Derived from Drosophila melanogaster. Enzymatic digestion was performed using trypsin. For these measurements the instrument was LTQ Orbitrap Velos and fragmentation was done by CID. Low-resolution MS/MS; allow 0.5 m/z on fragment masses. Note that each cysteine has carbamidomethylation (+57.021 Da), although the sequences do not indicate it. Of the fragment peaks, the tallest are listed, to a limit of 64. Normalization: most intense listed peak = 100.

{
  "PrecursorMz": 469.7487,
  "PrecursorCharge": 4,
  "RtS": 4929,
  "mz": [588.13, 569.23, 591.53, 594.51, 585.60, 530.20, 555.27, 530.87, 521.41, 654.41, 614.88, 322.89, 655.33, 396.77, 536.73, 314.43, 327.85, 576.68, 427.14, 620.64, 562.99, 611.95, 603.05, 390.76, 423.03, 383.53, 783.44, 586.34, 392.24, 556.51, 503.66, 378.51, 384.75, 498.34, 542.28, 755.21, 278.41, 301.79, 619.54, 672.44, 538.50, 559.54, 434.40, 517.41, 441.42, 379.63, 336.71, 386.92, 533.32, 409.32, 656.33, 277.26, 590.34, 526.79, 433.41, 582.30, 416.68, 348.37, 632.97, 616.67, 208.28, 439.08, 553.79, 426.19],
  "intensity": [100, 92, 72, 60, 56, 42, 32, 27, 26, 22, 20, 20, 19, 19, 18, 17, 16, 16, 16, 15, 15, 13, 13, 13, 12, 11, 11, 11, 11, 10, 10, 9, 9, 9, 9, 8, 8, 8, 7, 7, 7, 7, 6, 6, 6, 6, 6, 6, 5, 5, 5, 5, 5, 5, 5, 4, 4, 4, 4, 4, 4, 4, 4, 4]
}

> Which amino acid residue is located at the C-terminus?
That is lysine (K).

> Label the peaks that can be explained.
y4	498.34
y5	555.27
y6	654.41
y6²⁺	327.85
y7	783.44
y7²⁺	392.24
y9²⁺	530.20
y10²⁺	594.51
y10³⁺	396.77
y14³⁺	536.73
y15³⁺	569.23
y16³⁺	588.13
b8²⁺	409.32
b11²⁺	611.95

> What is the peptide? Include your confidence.
NGPVHAIQEFEVGTHLK
Chance of being right: 99%

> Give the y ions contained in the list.
y4, y5, y6, y7, y9, y10, y14, y15 and y16.